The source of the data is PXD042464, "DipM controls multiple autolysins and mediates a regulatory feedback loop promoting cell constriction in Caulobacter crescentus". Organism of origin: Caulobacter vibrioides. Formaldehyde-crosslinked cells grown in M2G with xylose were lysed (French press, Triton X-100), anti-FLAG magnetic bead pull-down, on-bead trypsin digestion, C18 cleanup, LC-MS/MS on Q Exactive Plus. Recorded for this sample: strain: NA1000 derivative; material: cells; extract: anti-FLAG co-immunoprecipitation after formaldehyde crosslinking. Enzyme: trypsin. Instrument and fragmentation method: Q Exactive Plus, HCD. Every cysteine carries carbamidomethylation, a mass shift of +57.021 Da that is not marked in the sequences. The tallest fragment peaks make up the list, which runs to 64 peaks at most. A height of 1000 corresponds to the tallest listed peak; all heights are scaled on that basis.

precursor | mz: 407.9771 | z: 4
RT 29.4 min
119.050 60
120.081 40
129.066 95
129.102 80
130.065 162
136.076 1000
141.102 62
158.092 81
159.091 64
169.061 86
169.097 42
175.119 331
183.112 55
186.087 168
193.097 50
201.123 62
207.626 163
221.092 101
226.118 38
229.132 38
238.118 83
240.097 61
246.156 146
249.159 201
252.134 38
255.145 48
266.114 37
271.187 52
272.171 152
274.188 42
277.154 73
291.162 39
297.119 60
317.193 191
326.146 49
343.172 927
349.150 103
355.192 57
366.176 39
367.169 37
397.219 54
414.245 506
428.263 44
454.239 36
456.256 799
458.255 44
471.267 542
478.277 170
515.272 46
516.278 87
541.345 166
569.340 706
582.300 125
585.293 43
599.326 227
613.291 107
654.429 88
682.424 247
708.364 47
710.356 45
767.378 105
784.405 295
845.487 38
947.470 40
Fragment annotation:
- 175.119: y1
- 246.156: y2
- 317.193: y3
- 414.245: y4
- 207.626: y4²⁺
- 471.267: y5
- 599.326: y6
- 784.405: y8
- 947.470: y9
- 343.172: b3
- 456.256: b4
- 569.340: b5
- 682.424: b6
- 845.487: b7
- 158.092: y1-NH3
- 229.132: y2-NH3
- 397.219: y4-NH3
- 454.239: y5-NH3
- 582.300: y6-NH3
- 710.356: y7-NH3
- 767.378: y8-NH3
- 326.146: b3-NH3
- 428.263: a4
- 541.345: a5
- 654.429: a6
- 141.102: internal-PA-CO
- 169.097: internal-PA
- 186.087: internal-GQ
- 193.097: internal-YG-CO
- 221.092: internal-YG
- 226.118: internal-GPA
- 249.159: internal-LY-CO
- 277.154: internal-LY
- 349.150: internal-YGQ
- 136.076: immonium Y
Best match: RADILLYGQQGPAAR
Estimated probability: 0.99
Modified residues: none
Molecular formula: C71H117N23O21
Theoretical neutral mass: 1627.8794 Da
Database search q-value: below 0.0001
From protein: Soluble lytic murein transglycosylase SdpA (sdpA, A0A0H3C7P1)
Location: 209-223
Order not fixed by the main ion series: R1-D3, G8-Q9